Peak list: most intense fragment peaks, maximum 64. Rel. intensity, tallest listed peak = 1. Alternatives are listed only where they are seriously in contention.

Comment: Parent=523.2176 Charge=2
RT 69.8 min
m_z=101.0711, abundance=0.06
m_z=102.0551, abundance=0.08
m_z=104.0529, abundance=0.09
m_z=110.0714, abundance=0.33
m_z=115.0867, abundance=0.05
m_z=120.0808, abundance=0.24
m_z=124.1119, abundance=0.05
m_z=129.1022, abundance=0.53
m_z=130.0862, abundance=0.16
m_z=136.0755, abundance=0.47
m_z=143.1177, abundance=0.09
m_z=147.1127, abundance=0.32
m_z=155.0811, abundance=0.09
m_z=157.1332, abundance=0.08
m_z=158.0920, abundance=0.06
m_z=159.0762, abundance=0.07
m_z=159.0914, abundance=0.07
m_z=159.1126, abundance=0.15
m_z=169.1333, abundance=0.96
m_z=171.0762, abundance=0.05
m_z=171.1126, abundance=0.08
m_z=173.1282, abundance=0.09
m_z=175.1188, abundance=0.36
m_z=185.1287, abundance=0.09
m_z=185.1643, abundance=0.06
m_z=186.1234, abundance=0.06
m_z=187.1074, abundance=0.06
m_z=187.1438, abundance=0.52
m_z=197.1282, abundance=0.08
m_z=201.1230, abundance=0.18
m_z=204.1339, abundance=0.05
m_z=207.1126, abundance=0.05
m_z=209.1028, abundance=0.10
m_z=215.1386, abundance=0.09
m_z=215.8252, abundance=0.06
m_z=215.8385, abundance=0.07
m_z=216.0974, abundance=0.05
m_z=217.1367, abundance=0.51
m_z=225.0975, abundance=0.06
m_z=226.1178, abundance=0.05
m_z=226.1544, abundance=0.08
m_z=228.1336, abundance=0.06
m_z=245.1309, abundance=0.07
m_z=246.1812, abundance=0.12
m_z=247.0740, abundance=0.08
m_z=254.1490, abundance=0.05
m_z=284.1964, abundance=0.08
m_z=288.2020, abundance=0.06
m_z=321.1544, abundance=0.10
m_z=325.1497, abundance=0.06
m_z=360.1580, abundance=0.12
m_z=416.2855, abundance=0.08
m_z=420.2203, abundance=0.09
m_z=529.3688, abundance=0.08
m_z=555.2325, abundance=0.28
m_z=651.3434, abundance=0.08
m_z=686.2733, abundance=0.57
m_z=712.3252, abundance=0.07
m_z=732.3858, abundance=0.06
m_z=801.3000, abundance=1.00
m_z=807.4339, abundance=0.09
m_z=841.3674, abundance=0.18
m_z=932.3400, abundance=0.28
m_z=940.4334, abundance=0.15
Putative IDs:
1. LMDMGC(cam)YR (confidence 0.98)
Elemental formula: C42H68N12O13S3
Mass error: +1.5 ppm
Cleavages seen: 5 of 7
Order taken from the database: G5-Y7
Assignments: 104.0529: immonium M, 136.0755: immonium Y, 158.0920: y1-NH3, 175.1188: y1, 217.1367: a2, 245.1309: b2, 321.1544: y2-NH3, 360.1580: b3, 555.2325: y4, 686.2733: y5, 801.3000: y6, 932.3400: y7

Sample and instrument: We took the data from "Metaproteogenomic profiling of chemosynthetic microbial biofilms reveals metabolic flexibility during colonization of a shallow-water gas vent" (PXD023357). Experimental condition: organism: microbial mat metagenome (Epsilon- and Gammaproteobacteria); material: filamentous microbial biofilm; setting: shallow-water marine gas vent, about 3 m depth; extract: total protein, Laemmli buffer and urea, in-gel trypsin digest; method: label-free nanoLC-MS/MS, C18, Q Exactive HF, data-dependent acquisition. Digestion: trypsin.